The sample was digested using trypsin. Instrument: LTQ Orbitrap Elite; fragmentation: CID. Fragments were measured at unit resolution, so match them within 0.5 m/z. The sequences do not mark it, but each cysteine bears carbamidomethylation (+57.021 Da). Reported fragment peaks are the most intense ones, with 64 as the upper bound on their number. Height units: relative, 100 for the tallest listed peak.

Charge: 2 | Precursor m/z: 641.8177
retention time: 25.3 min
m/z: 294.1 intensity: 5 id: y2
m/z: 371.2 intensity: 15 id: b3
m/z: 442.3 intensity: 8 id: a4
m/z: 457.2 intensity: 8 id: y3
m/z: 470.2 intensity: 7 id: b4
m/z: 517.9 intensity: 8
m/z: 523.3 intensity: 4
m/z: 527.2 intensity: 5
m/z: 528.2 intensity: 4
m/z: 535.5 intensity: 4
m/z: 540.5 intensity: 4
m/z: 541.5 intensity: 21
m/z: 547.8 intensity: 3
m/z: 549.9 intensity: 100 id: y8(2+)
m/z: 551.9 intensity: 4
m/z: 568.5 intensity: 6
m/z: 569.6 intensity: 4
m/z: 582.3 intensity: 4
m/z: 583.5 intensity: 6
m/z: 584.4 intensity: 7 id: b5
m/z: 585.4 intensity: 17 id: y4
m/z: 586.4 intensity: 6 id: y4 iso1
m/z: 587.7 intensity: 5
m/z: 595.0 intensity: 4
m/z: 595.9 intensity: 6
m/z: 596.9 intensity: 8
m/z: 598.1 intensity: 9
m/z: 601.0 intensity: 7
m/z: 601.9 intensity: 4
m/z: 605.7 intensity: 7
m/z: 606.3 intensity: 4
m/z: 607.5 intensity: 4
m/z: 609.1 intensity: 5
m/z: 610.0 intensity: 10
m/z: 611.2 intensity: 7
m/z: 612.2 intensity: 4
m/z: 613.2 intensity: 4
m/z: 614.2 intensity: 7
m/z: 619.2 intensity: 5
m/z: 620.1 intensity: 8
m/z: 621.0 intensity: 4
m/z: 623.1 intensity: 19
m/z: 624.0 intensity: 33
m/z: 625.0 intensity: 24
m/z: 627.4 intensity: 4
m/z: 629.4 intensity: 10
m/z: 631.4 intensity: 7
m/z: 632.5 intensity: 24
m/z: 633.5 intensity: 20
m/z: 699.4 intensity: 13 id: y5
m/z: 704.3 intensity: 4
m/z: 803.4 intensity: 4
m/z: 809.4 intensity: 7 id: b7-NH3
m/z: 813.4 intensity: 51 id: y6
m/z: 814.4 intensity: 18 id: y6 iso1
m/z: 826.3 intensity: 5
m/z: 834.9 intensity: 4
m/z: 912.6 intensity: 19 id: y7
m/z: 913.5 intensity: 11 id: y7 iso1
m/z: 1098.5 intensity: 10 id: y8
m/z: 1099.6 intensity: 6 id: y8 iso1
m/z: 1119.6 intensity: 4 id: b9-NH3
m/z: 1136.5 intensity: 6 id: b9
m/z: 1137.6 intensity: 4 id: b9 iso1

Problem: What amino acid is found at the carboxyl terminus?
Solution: Lysine [K].

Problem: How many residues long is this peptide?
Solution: Length: 10 residues.

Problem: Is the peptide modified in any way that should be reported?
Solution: Yes, specifically oxidation on M9.

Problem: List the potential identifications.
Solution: LAWVNNQYM[+15.9949]K
Probability: 99%
Close rivals: -

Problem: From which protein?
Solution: Glutamate--tRNA ligase (gltX, P67021), residues 321 to 330.